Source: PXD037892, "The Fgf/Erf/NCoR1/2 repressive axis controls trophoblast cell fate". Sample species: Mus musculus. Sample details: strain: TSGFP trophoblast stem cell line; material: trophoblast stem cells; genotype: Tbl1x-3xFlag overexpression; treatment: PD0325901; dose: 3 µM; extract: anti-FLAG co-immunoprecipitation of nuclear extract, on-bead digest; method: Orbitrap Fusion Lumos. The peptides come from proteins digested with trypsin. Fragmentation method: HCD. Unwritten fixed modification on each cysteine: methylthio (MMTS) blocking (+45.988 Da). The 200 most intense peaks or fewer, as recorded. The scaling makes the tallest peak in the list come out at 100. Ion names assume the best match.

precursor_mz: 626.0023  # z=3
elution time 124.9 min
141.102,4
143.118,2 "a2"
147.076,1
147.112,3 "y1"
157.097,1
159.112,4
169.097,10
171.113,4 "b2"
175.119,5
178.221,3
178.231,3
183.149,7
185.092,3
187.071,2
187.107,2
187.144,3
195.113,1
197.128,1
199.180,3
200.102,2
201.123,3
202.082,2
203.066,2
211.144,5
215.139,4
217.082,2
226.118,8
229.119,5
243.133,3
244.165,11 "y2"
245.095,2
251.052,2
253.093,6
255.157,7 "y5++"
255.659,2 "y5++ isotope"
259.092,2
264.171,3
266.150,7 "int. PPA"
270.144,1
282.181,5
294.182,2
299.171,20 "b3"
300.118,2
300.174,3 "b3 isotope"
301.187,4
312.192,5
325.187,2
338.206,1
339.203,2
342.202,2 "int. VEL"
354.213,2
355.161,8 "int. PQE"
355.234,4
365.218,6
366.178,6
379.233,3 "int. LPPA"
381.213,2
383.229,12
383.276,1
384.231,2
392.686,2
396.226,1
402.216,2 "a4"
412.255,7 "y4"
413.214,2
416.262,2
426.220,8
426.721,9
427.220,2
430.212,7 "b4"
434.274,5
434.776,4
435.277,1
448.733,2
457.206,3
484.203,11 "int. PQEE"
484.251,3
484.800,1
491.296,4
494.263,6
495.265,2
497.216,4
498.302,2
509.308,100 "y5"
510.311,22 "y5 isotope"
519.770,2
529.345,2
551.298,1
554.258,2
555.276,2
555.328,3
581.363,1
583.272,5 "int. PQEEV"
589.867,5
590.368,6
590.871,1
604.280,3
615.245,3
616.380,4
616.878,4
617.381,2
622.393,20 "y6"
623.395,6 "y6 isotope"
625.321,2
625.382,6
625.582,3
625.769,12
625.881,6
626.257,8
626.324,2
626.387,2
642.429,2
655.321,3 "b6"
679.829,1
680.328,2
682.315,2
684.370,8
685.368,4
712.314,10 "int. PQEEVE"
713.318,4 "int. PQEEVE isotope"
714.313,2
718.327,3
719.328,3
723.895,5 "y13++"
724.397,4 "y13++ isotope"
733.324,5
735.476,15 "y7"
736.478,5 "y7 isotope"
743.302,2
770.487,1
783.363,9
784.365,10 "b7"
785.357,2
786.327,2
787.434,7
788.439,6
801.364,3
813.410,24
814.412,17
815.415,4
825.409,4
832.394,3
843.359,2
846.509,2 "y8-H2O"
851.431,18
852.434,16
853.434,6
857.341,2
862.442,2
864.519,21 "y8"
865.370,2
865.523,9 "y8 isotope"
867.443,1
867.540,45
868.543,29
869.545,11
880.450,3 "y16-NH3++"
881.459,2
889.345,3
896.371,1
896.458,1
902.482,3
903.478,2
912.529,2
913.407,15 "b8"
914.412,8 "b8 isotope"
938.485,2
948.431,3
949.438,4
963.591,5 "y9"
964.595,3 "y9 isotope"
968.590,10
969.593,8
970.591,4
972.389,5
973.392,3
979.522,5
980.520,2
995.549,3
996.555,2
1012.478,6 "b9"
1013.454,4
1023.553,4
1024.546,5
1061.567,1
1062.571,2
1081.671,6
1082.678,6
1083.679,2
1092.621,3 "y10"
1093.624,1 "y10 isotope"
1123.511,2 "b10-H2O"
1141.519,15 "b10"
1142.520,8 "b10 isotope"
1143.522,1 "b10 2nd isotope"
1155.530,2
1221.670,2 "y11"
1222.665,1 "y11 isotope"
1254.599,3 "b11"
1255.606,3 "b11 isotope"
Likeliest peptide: VAQMPQEEVELLPPAPK (0.99)
Modified residues: none
Formula: C84H138N20O26S
Monoisotopic mass: 1874.9812 Da
Matched intensity: 39%
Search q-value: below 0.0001
Protein match: Bromodomain-containing protein 3 (Brd3, Q8K2F0)
Species: Mus musculus
Residues the ladder does not order: V1-A2, P5-Q6, P14-A15